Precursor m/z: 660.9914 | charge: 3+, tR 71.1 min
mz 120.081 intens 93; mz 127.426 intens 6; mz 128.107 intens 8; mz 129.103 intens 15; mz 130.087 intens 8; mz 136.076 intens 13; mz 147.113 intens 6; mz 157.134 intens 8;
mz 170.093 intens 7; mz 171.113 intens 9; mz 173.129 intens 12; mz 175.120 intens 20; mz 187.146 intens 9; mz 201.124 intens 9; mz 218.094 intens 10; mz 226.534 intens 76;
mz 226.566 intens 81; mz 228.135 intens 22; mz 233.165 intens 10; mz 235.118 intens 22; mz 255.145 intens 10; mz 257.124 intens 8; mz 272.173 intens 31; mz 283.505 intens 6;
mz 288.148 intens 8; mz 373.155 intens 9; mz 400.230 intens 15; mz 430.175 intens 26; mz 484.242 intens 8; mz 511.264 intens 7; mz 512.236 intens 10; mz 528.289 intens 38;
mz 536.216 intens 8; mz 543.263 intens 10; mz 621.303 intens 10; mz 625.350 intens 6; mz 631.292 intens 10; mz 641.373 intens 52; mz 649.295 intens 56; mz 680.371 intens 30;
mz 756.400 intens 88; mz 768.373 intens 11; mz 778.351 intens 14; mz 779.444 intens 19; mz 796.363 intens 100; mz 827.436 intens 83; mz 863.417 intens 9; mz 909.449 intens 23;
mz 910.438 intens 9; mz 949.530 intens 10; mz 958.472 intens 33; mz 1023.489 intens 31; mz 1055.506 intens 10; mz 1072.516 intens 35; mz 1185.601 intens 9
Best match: HPADDIFINMADIQQPR, probability 0.99
Monoisotopic mass: 1979.9523 Da; Error: +0.0 ppm; Intensity explained: 66%; Bond coverage: 13 of 16; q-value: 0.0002; Precursor neutral mass: 1979.952 Da; Order not fixed by the main ion series: H1-P2, A3-D5
Peak identities:
mz 120.081 intens 93 (Imm-F); mz 127.426 intens 6 (none); mz 128.107 intens 8 (none); mz 129.103 intens 15 (none); mz 130.087 intens 8 (none); mz 136.076 intens 13 (none); mz 147.113 intens 6 (none); mz 157.134 intens 8 (none);
mz 170.093 intens 7 (none); mz 171.113 intens 9 (none); mz 173.129 intens 12 (none); mz 175.120 intens 20 (y1); mz 187.146 intens 9 (none); mz 201.124 intens 9 (none); mz 218.094 intens 10 (none); mz 226.534 intens 76 (none);
mz 226.566 intens 81 (none); mz 228.135 intens 22 (internal IN); mz 233.165 intens 10 (none); mz 235.118 intens 22 (b2); mz 255.145 intens 10 (y2-NH3); mz 257.124 intens 8 (internal QQ); mz 272.173 intens 31 (y2); mz 283.505 intens 6 (none);
mz 288.148 intens 8 (b3-H2O); mz 373.155 intens 9 (none); mz 400.230 intens 15 (y3); mz 430.175 intens 26 (none); mz 484.242 intens 8 (none); mz 511.264 intens 7 (y4-NH3); mz 512.236 intens 10 (internal PADDI); mz 528.289 intens 38 (y4);
mz 536.216 intens 8 (b5); mz 543.263 intens 10 (none); mz 621.303 intens 10 (a6); mz 625.350 intens 6 (none); mz 631.292 intens 10 (b6-H2O); mz 641.373 intens 52 (y5); mz 649.295 intens 56 (b6); mz 680.371 intens 30 (none);
mz 756.400 intens 88 (y6); mz 768.373 intens 11 (none); mz 778.351 intens 14 (b7-H2O); mz 779.444 intens 19 (none); mz 796.363 intens 100 (b7); mz 827.436 intens 83 (y7); mz 863.417 intens 9 (none); mz 909.449 intens 23 (b8);
mz 910.438 intens 9 (none); mz 949.530 intens 10 (none); mz 958.472 intens 33 (y8); mz 1023.489 intens 31 (b9); mz 1055.506 intens 10 (y9-NH3); mz 1072.516 intens 35 (y9); mz 1185.601 intens 9 (y10)

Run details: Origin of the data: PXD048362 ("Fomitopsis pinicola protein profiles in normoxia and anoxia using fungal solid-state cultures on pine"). Sample from Fomitopsis pinicola. Enzyme used for proteolysis: trypsin. Instrument = Orbitrap Exploris 480.